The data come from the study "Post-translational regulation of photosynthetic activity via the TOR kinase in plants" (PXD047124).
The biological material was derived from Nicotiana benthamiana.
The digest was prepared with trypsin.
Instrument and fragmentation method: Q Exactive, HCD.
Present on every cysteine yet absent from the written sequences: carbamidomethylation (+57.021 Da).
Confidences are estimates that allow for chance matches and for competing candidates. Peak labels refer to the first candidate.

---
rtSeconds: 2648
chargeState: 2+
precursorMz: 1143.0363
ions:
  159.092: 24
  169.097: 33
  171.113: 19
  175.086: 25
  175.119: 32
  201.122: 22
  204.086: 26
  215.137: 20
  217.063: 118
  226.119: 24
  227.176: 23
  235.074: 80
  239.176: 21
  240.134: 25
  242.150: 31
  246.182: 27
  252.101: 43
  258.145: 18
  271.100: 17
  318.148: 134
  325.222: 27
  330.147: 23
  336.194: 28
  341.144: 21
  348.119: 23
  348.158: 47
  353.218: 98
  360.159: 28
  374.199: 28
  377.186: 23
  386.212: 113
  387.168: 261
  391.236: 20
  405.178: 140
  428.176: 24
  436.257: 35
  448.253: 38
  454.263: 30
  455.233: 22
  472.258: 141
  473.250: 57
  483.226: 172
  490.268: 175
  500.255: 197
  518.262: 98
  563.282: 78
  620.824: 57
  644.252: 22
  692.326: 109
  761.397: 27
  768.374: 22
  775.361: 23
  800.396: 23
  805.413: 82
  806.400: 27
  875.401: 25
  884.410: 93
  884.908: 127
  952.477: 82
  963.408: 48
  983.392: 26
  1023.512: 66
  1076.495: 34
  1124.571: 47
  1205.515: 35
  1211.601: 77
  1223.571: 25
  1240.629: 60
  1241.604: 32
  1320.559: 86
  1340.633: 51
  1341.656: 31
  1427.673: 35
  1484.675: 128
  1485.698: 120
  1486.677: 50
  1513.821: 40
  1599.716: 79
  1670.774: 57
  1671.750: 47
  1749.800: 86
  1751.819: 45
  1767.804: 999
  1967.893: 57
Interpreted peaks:
  246.182 y2
  448.253 y3
  563.282 y4
  692.326 y5
  805.413 y6
  952.477 y7
  1023.512 y8
  1124.571 y9
  1211.601 y10
  1340.633 y11
  1427.673 y12
  1484.675 y13
  1599.716 y14
  1670.774 y15
  1767.804 y16
  884.410 y16^2
  1967.893 y18
  171.113 b2
  318.148 b3
  405.178 b4
  518.262 b5
  1749.800 y16-H2O
  875.401 y16-H2O^2
  387.168 b4-H2O
  454.263 b5-CH4SO
  500.255 b5-H2O
  377.186 a4
  490.268 a5
  169.097 int PA
  201.122 int SL
  217.063 int M[Oxidation]S-H2O
  235.074 int M[Oxidation]S
  330.147 int LM[Oxidation]S-H2O
  341.144 int PADG
  348.158 int LM[Oxidation]S
  428.176 int PADGS
  159.092 imm. W
  884.908 y16^2+i
Top candidate: GLM[Oxidation]SLPADGSESTAFIEDW[Oxidation]VK
Assignment confidence: fairly high
PTMs: oxidation on M3 and oxidation on W19
Error: +0.5 ppm
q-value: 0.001
Order not shown by the fragments: G1-L2, V20-K21